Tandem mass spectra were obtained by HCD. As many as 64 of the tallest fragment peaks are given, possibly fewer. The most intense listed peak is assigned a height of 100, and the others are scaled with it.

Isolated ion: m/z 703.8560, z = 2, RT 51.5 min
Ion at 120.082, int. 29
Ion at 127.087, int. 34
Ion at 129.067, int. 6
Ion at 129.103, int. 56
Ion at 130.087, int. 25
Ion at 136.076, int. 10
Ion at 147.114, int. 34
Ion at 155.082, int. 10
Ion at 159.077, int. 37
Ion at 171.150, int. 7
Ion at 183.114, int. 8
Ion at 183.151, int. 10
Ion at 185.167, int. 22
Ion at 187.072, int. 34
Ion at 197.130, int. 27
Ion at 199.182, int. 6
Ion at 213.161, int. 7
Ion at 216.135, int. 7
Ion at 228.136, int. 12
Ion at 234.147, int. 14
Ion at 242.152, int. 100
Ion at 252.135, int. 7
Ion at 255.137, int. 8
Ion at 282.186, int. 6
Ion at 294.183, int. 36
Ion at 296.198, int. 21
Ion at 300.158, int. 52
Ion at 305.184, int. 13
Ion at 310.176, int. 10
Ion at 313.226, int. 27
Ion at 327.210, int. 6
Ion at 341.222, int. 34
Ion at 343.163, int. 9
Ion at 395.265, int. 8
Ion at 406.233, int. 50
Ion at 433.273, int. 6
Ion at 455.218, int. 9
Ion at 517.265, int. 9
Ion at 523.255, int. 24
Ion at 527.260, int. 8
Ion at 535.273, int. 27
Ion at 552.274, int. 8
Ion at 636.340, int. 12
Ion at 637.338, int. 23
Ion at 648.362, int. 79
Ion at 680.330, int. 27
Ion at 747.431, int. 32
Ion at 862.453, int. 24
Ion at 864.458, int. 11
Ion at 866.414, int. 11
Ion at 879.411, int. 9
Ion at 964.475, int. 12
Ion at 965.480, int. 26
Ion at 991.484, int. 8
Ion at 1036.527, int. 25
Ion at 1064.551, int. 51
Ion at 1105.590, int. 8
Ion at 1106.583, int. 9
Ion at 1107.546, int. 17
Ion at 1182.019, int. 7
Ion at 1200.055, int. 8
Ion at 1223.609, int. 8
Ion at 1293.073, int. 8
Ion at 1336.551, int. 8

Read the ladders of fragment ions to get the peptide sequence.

The precursor, m/z 703.8560 with charge state 2+, has neutral mass 1405.697 Da.

y fragments, read from the C-terminus, starting with one water and one proton (19.018):
y1 147.114: +128.096 = K
y2 234.147: +87.033 = S
y3 305.184: +71.037 = A
y4 406.233: +101.049 = T
y5 535.273: +129.040 = E
y6 648.362: +113.089 = L/I
y7 747.431: +99.069 = V
y8 862.453: +115.022 = D
y10 1036.527: +174.074 = maybe S + S
End of the y ladder to MH+: 370.18 = a gap that this step does not resolve

b-ion ladder, read starting at the N-terminus, from a single proton (1.007):
b? 187.072: +186.065 = tentatively W, or A + D, or E + G, order unknown
b? 300.158: +113.086 = L/I

b 300.158 plus y 1036.527 differs from the neutral mass plus two protons by 71.03 = A

Sequence with mass gaps: [186.065]LA[174.074]DVLETASK. L = Leu or Ile.

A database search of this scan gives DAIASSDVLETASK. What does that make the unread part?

186.065: DA, 186.064 by calculation
174.074: SS, 174.064 by calculation
Whole peptide: calculated 1405.694 Da, measured 1405.697.

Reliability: 0.99
Assigned peaks:
- 147.114: y1
- 234.147: y2
- 305.184: y3
- 406.233: y4
- 535.273: y5
- 648.362: y6
- 747.431: y7
- 862.453: y8
- 1036.527: y10
- 187.072: b2
- 300.158: b3
- 129.103: y1-18
- 130.087: y1-17
- 216.135: y2-18
- 517.265: y5-18
- 637.338: y13-18(2+)
- 159.077: a2